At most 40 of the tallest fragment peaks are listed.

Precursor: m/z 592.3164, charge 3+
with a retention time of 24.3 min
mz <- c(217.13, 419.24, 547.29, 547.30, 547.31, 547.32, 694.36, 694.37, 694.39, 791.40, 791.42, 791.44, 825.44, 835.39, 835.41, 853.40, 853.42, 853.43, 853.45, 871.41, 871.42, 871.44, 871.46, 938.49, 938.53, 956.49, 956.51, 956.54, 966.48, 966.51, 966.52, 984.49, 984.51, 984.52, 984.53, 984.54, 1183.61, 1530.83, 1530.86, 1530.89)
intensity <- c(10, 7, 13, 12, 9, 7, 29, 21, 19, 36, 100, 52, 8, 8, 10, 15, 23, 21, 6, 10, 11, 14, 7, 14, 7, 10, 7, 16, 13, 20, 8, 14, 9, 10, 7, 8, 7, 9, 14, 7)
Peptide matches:
1. EDGVVRGASIPFQFRP (90%)
Modified residues: none | Chemical formula: C80H123N23O23 | Bond coverage: 6 of 15 | Protein's organism: Homo sapiens
Peaks accounted for:
419.24,y3
547.30,y4
694.37,y5
791.42,y6
1530.86,y14
871.42,b9
984.51,b10
853.42,b9-18
966.51,b10-18

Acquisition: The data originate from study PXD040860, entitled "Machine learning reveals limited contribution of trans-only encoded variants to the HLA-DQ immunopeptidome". Biological source: Homo sapiens. The sample: run type: fraction series; strain: IHW09013; material: HLA-homozygous B lymphoblastoid cells; medium: RPMI with 15% fetal bovine serum and sodium pyruvate; extract: HLA-DQ-bound peptides (SPVL3 antibody affinity eluate); fraction: RP-HPLC fraction 23. No enzymatic digestion preceded the measurement of these peptides. The mass spectrometer used for acquisition was TripleTOF 5600.